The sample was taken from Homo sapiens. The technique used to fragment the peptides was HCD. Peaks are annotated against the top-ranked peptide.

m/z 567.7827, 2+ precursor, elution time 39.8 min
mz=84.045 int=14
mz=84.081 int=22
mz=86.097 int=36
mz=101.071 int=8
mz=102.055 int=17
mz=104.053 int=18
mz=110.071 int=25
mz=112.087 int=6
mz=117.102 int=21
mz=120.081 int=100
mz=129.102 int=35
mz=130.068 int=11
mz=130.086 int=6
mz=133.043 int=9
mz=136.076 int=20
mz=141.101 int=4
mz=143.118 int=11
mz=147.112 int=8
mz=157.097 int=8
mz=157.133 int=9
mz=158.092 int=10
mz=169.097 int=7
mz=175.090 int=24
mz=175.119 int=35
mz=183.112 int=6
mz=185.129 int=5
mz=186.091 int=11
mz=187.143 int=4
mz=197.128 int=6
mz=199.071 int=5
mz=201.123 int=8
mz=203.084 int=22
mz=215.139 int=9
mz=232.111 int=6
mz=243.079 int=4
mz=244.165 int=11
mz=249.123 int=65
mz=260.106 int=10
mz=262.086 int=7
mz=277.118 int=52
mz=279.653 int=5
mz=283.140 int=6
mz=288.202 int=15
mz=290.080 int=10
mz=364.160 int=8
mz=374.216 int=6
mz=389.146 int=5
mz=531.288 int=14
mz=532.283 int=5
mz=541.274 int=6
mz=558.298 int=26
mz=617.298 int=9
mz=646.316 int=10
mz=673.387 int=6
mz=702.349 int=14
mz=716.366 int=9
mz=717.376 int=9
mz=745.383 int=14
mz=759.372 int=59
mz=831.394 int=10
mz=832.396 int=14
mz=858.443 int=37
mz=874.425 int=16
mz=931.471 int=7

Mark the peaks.
175.12 (y1 +R) | 558.30 (y5) | 279.65 (y5++) | 702.35 (y7 +GS) | 759.37 (y8 +G) | 858.44 (y9 +V) | 277.12 (b2 +FE) | 158.09 (y1-NH3) | 541.27 (y5-NH3) | 249.12 (a2) | 129.10 (VG-CO internal) | 141.10 (PA-CO internal) | 157.10 (VG internal) | 169.10 (PA internal) | 283.14 (PAN internal) | 84.05 (immonium E-H2O) | 102.06 (immonium E) | 112.09 (immonium R-NH3) | 120.08 (immonium F)

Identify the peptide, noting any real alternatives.
FEVGGSPANTR (99%)
Probably co-isolated: VC[Carbamidomethyl]EVDNELR, charge 2, m/z 567.27; its peaks: 260.11 (b2) | 288.20 (y2) | 389.15 (b3) | 531.29 (y4) | 646.32 (y5) | 745.38 (y6) | 874.43 (y7)